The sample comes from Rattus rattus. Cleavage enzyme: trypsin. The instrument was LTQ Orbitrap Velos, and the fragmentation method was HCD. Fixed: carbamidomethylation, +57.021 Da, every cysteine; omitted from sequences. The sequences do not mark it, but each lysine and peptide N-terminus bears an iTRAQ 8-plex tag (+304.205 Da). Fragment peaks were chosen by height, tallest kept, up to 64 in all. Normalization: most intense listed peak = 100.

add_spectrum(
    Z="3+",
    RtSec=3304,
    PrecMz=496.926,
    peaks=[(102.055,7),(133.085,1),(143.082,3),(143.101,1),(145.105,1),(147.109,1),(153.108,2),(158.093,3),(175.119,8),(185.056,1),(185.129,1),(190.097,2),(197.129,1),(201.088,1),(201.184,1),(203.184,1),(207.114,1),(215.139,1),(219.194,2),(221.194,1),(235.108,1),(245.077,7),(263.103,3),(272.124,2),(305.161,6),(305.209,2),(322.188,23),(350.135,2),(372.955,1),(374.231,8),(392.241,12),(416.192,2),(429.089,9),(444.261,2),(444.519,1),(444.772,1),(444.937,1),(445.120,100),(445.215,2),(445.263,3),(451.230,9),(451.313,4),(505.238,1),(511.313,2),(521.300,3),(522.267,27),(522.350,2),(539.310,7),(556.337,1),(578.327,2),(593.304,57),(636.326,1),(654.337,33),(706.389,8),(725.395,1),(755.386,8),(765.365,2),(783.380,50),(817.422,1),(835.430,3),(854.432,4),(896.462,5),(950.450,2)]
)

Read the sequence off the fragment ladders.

The uncharged mass of the precursor at m/z 496.926 (3+) is 1487.756 Da.

Here is the y series, read from the C-terminus and starting from water plus a proton (19.018):
y1 175.119: +156.101 = R
y2 322.188: +147.069 = F
y3 451.230: +129.042 = E
y4 522.267: +71.037 = A
y5 593.304: +71.037 = A
y6 706.389: +113.085 = L/I
y7 835.430: +129.041 = E
y8 950.450: +115.020 = D
From the final y ion to the whole peptide (MH+): 538.31 = a mass that would fit A + Y, or F + S, or H + P, after taking off the terminal +304.21

b series, read from the N-terminus, starting from a proton (1.007):
b1 392.241: +391.234 = S with the terminal +304.21
b2 539.310: +147.069 = F
b3 654.337: +115.027 = D
b4 783.380: +129.043 = E
b5 896.462: +113.082 = L/I

The peptide matched here is SFDEIAAEFR; its mass is calculated as 1487.756 Da. The steps do not tell L from I, so the letters chosen there are not shown by the ladders.

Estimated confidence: confident, 99%
Peak labels: immonium E 102.055 | internal AA 143.082 | y1-NH3 158.093 | y1 175.119 | internal IA 185.129 | internal AE 201.088 | internal FD-CO 235.108 | internal DE 245.077 | internal FD 263.103 | internal AAE 272.124 | y2-NH3 305.161 | whole tag 305.209 | y2 322.188 | b1 392.241 | y3 451.230 | y4-NH3 505.238 | a2 511.313 | b2-H2O 521.300 | y4 522.267 | b2 539.310 | y5 593.304 | b3-H2O 636.326 | b3 654.337 | y6 706.389 | a4 755.386 | b4-H2O 765.365 | b4 783.380 | y7-H2O 817.422 | y7 835.430 | b5 896.462 | y8 950.450